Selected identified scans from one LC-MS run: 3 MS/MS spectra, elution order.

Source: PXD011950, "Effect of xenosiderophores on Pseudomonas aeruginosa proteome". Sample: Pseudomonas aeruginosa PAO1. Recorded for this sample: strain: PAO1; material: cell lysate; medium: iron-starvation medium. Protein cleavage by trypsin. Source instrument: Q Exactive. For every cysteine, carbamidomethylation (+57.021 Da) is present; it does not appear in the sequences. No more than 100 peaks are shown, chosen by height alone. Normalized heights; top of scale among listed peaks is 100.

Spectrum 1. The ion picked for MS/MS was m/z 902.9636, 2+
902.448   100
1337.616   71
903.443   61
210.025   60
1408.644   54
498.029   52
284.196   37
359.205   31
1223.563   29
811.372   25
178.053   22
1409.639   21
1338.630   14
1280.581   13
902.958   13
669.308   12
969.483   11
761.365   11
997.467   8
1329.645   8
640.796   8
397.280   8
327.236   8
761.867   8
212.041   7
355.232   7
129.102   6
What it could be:
1) GIILAGGPESVHEADSPR (0.90)
Modifications: none
Calculated mass: 1803.9115 Da
Precursor error: +0.6 ppm
Cleavages seen: 8 of 17
Residues the ladder does not order: G1-I3, P8-E9, S10-V11, H12-D15, S16-R18
Marked peaks: 284.196 is b3, 355.232 is int. ILAG, 359.205 is y3, 397.280 is b4, 640.796 is y12^2+, 669.308 is y13^2+, 761.365 is y15^2+, 761.867 is y15^2+ isotope, 811.372 is y7, 902.958 is precursor^2+, 997.467 is y9, 1223.563 is y11, 1280.581 is y12, 1337.616 is y13, 1338.630 is y13 isotope, 1408.644 is y14, 1409.639 is y14 isotope

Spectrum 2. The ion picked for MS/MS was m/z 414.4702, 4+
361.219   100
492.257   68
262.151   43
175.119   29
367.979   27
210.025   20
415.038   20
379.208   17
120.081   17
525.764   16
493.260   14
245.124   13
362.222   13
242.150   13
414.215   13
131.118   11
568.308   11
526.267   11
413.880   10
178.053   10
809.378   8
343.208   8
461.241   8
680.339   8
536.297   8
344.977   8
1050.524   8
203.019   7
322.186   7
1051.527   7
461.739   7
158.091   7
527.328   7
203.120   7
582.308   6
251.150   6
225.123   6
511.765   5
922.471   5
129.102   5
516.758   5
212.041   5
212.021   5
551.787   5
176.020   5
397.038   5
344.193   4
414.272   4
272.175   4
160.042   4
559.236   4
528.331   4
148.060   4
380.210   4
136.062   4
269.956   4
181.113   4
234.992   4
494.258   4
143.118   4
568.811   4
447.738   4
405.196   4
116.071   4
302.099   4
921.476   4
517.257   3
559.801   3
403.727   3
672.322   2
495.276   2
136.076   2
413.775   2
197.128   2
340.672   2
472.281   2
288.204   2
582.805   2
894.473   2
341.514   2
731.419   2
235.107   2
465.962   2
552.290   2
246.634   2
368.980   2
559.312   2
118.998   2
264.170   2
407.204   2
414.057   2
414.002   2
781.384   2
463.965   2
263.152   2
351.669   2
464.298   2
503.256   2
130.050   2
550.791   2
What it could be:
1) LQHLKEGDELMVSR (0.99)
Modifications: none
Calculated mass: 1653.8508 Da
Precursor error: +0.5 ppm
Cleavages seen: 9 of 13
Residues the ladder does not order: L1-Q2, L4-G7
Marked peaks: 158.091 is y1-NH3, 175.119 is y1, 181.113 is y3^2+, 225.123 is b2-NH3, 242.150 is b2, 245.124 is y2-NH3, 246.634 is y4^2+, 251.150 is int. HL, 262.151 is y2, 263.152 is y2 isotope, 302.099 is int. EGD, 343.208 is y3-H2O, 344.193 is y3-NH3, 361.219 is y3, 362.222 is y3 isotope, 379.208 is b3, 380.210 is b3 isotope, 403.727 is b7^2+, 461.241 is b8^2+, 461.739 is b8^2+ isotope, 492.257 is y4, 493.260 is y4 isotope, 516.758 is b9-H2O^2+, 517.257 is b9-H2O^2+ isotope, 525.764 is b9^2+, 526.267 is b9^2+ isotope, 552.290 is precursor^3+, 582.308 is b10^2+, 582.805 is b10^2+ isotope, 731.419 is b6-H2O, 921.476 is b8, 1050.524 is b9, 1051.527 is b9 isotope

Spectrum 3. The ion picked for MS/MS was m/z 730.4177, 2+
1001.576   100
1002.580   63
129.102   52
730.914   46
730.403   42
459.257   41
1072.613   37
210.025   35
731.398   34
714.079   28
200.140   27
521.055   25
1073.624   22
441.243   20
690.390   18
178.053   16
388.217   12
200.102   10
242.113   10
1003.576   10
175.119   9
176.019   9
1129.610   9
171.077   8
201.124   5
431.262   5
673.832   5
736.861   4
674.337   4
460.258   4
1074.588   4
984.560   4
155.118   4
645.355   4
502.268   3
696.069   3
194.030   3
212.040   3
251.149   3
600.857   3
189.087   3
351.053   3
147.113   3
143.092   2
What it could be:
1) STAKAPTLPASIFR (0.90)
Modifications: none
Calculated mass: 1458.8195 Da
Precursor error: +0.9 ppm
Cleavages seen: 6 of 13
Residues the ladder does not order: S1-T2, P6-L8, P9-F13
Marked peaks: 171.077 is b2-H2O, 175.119 is y1, 189.087 is b2, 200.140 is int. AK, 201.124 is int. SI, 242.113 is b3-H2O, 388.217 is b4, 431.262 is a5, 441.243 is b5-H2O, 459.257 is b5, 460.258 is b5 isotope, 600.857 is y11^2+, 690.390 is y6, 984.560 is y9-NH3, 1001.576 is y9, 1002.580 is y9 isotope, 1003.576 is y9 2nd isotope, 1072.613 is y10, 1073.624 is y10 isotope